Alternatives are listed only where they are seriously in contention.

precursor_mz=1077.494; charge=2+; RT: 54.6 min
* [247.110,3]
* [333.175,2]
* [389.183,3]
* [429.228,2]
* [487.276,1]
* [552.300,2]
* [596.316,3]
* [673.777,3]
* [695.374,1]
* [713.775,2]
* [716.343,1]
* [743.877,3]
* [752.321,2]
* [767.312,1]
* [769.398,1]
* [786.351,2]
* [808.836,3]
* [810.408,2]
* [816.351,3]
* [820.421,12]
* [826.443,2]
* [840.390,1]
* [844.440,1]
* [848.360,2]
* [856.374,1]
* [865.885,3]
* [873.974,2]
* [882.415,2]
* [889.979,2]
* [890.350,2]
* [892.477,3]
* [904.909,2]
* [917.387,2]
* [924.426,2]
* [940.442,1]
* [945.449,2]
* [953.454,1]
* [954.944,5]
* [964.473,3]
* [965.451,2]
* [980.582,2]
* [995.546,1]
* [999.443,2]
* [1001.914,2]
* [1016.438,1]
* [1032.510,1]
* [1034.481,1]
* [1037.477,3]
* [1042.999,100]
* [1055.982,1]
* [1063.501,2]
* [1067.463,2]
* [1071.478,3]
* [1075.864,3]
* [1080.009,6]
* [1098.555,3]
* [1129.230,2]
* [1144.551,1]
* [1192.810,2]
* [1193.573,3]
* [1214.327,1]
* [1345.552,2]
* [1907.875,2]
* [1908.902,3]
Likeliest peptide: YGLYVVDEANIETHGM[Oxidation]VPM 70%
Observed mass: 2152.973 Da
What each peak is:
247.110 → y2+
917.387 → y8+
695.374 → b6+
810.408 → b7+
904.909 → b16++
1907.875 → b17+
945.449 → b17-H2O++

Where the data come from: The sample was obtained from Arabidopsis thaliana. Sample details: extract: IgG bead affinity purification, in-gel tryptic digest. The peptides come from proteins digested with trypsin. Instrument used: maXis.